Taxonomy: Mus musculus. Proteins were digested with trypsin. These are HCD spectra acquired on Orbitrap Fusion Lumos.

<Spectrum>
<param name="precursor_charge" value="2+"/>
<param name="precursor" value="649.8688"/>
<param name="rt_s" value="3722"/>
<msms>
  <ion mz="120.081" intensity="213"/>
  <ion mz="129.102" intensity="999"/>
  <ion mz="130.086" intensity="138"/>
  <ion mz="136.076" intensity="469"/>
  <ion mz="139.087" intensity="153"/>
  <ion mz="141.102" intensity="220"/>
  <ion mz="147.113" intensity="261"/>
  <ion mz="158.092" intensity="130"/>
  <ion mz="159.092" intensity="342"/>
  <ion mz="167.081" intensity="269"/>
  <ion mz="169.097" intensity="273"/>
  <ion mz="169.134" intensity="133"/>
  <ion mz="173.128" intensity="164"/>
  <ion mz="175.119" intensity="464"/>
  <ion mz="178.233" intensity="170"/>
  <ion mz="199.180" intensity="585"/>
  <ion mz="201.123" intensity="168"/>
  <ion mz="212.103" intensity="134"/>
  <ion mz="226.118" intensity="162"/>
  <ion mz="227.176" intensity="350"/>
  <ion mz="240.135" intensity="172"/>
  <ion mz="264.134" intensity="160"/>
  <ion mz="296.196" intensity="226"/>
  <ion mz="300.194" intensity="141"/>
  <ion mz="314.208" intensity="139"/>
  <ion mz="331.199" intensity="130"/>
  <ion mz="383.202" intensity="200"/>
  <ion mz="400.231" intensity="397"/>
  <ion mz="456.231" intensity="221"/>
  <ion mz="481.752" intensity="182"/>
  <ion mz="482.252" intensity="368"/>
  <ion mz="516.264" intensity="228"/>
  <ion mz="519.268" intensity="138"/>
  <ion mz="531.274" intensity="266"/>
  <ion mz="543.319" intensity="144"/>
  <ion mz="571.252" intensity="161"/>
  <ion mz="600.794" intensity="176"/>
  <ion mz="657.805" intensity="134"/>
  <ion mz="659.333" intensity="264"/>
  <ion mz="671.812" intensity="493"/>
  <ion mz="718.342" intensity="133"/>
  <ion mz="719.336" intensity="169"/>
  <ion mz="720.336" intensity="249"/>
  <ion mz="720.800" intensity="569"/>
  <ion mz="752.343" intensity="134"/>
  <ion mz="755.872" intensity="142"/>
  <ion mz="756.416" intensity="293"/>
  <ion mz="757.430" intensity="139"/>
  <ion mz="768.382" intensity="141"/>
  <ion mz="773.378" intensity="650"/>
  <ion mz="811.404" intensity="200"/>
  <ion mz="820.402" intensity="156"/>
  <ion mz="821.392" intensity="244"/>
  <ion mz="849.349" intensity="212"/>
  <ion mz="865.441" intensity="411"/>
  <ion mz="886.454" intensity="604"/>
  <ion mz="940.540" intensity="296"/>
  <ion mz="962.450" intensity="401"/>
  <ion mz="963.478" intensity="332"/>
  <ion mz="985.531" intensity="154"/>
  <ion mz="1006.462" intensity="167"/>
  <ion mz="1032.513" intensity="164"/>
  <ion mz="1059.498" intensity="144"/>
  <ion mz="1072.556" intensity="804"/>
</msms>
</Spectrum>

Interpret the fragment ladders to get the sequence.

The precursor ion (m/z 649.8688, charge 2+) has a neutral mass of 1297.723 Da.

y series, C-terminal end first, starting from the mass of water plus a proton (19.018):
y1 175.119: +156.101 = R
y3 400.231: +225.112 = tentatively P + Q, order unknown
y4 531.274: +131.043 = M
y5 659.333: +128.059 = Q
y6 773.378: +114.045 = N
y7 886.454: +113.076 = L/I
y8 985.531: +99.077 = V
y9 1072.556: +87.025 = S
Interval from the last y ion to the full peptide (MH+): 226.17 = possibly L/I + L/I

b series, read from the N-terminus, starting from a proton (1.007):
b2 227.176: +226.169 = possibly L/I + L/I
b3 314.208: +87.032 = S

Result: [226.169]SVLNQM[225.112]R, incomplete where a mass is shown. Any L could be I.

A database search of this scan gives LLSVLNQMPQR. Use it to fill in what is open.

LL accounts for the 226.169 gap (calc. 226.168).
PQ accounts for the 225.112 gap (calc. 225.111).
Peptide mass: 1297.718 Da (calculated).

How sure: almost certain
Fragment ions: 175.119: y1, 400.231: y3, 531.274: y4, 659.333: y5, 773.378: y6, 886.454: y7, 985.531: y8, 1072.556: y9, 227.176: b2, 314.208: b3, 158.092: y1-NH3, 383.202: y3-NH3, 296.196: b3-H2O, 199.180: a2, 300.194: int(LSV)